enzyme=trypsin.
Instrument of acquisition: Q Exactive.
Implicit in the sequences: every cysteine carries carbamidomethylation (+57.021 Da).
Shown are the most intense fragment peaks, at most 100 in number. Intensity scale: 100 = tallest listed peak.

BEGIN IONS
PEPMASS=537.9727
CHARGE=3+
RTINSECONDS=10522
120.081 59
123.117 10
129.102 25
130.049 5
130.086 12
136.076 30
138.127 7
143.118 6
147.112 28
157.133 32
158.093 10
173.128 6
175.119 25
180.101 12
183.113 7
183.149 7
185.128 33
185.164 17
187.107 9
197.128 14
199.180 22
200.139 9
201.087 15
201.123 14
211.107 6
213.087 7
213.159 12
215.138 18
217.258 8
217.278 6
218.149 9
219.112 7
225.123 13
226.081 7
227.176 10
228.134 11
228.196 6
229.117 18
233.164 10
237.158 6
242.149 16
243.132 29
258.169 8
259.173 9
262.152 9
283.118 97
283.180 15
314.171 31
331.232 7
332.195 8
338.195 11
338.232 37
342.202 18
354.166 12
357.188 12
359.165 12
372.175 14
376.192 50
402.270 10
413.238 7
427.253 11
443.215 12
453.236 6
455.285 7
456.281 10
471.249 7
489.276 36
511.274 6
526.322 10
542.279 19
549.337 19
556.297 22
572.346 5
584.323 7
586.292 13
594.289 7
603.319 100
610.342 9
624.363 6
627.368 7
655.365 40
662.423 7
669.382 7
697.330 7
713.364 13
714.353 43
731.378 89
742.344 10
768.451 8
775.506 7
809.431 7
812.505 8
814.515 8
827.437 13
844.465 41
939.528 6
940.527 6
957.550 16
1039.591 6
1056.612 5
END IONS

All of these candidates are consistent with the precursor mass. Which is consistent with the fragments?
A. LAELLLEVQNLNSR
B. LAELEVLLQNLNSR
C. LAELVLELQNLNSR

Choose B, LAELEVLLQNLNSR.

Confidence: 0.99
Peak assignments:
603.319 → y5+
731.378 → y6+
376.192 → y3+
714.353 → y6-NH3+
844.465 → y7+
655.365 → b6+
489.276 → y4+
185.128 → b2+
157.133 → a2+
314.171 → b3+
243.132 → internal EL
175.119 → y1+
199.180 → internal LL-CO
556.297 → b5+
342.202 → internal LEV
229.117 → internal EV
215.138 → internal EL-CO
185.164 → internal VL-CO
242.149 → internal LQ
957.550 → y8+
201.087 → internal AE
201.123 → internal EV-CO
372.175 → internal ELE
225.123 → internal EL-H2O
827.437 → y7-NH3+
713.364 → y6-H2O+
586.292 → y5-NH3+
213.159 → internal VL
357.188 → y6-H2O++
354.166 → internal ELE-H2O
359.165 → y3-NH3+
443.215 → internal AELE
228.134 → internal NL
427.253 → b4+
227.176 → internal LL
158.093 → y1-NH3+
200.139 → internal NL-CO
262.152 → y2+
768.451 → b7+
455.285 → internal LEVL
584.323 → y10-H2O++
627.368 → a6+
940.527 → y8-NH3+
939.528 → y8-H2O+
211.107 → internal EV-H2O
1039.591 → y9-NH3+
1056.612 → y9+